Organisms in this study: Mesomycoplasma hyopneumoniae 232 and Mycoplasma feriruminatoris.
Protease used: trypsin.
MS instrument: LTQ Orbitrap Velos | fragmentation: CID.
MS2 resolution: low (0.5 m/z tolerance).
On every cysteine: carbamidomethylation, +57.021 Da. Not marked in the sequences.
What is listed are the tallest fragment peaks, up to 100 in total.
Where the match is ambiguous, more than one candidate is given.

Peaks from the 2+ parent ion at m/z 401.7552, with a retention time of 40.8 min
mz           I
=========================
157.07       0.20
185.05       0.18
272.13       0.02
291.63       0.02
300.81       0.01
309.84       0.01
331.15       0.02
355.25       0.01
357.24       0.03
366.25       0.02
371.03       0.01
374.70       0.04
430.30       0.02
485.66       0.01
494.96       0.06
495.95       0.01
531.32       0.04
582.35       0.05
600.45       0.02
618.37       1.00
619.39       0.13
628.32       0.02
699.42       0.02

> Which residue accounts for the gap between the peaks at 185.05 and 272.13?
The gap comes to 87.08. The residue that fits is serine (S), residue mass 87.03.

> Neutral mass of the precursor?
Result 801.496 Da; calc: (m/z − 1.00728) × 2.

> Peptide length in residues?
A total of 8 residues.

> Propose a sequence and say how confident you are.
AISTVLAK [confident, 99%]

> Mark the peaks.
618.37 -> y6 | 157.07 -> a2 | 185.05 -> b2 | 619.39 -> y6 isotope | 531.32 -> y5 | 357.24 -> y7-H2O²⁺ | 331.15 -> y3 | 430.30 -> y4 | 272.13 -> b3

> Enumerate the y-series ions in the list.
y3, y4, y5 and y6.